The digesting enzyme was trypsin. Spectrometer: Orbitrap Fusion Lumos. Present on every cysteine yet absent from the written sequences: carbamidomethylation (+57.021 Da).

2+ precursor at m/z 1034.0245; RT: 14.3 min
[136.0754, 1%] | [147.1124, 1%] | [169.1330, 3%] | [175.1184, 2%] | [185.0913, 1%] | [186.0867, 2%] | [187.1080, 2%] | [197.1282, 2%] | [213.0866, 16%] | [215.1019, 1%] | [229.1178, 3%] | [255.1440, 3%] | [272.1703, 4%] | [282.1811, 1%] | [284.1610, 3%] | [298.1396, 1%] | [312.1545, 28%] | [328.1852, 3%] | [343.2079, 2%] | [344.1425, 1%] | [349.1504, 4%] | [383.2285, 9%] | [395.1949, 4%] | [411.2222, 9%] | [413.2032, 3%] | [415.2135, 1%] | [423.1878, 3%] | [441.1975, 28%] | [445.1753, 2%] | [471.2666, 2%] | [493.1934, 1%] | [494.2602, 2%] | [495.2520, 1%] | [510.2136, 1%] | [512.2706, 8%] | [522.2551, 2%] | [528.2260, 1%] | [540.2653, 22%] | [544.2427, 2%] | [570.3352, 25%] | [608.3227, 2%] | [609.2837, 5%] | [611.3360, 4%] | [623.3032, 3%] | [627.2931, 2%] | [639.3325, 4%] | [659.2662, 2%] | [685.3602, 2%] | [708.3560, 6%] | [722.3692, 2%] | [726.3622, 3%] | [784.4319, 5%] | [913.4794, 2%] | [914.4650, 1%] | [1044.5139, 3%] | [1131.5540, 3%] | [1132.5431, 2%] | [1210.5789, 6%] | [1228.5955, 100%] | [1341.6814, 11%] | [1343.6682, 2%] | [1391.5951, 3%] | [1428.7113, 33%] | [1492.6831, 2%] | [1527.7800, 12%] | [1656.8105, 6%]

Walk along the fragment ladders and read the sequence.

Neutral precursor mass: 2066.034 Da, from m/z 1034.0245 at charge 2+.

Series: y; read from: C-terminus; start: water plus a proton (19.018):
y1 175.1184: +156.1006 = R
y2 272.1703: +97.0519 = P
y3 343.2079: +71.0376 = A
y4 471.2666: +128.0587 = Q
y5 570.3352: +99.0686 = V
y6 685.3602: +115.0250 = D
y7 784.4319: +99.0717 = V
y8 913.4794: +129.0475 = E
y9 1044.5139: +131.0345 = M
y11 1228.5955: +184.0816 = a gap consistent with P + S
y12 1341.6814: +113.0859 = L/I
y13 1428.7113: +87.0299 = S
y14 1527.7800: +99.0687 = V
y15 1656.8105: +129.0305 = E
From the last y ion up to MH+: 410.23 = a gap, left open

Take a proton (1.007) as the start and read the b series from the N-terminus:
b2 197.1282: +196.1209 = a gap consistent with P + V
b3 312.1545: +115.0263 = D
b4 411.2222: +99.0677 = V
b5 540.2653: +129.0431 = E
b6 639.3325: +99.0672 = V
b7 726.3622: +87.0297 = S

That gives [196.1209 Da]DVEVSL[184.0816 Da]MEVDVQAPR; these steps do not settle the rest. Mass does not tell L from I, so L stands for either.

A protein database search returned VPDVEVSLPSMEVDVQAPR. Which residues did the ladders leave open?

196.1209 Da is VP, whose residues add up to 196.121.
184.0816 Da is PS, whose residues add up to 184.085.
Calculated mass 2066.035 Da; observed 2066.034 Da.

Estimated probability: 0.99
Ion assignments:
169.1330 → a2
175.1184 → y1
185.0913 → internal PS
187.1080 → internal VS
197.1282 → b2
213.0866 → internal PD
215.1019 → internal DV
229.1178 → internal VE
255.1440 → y2-17
272.1703 → y2
284.1610 → a3
312.1545 → b3
328.1852 → internal VEV
343.2079 → y3
344.1425 → internal DVE
383.2285 → a4
411.2222 → b4
441.1975 → internal PDVE
445.1753 → internal PSME
471.2666 → y4
512.2706 → a5
522.2551 → b5-18
540.2653 → b5
544.2427 → internal PSMEV
570.3352 → y5
611.3360 → a6
627.2931 → internal PDVEVS
639.3325 → b6
659.2662 → internal PSMEVD
685.3602 → y6
708.3560 → b7-18
726.3622 → b7
784.4319 → y7
913.4794 → y8
1044.5139 → y9
1210.5789 → y11-18
1228.5955 → y11
1341.6814 → y12
1428.7113 → y13
1527.7800 → y14
1656.8105 → y15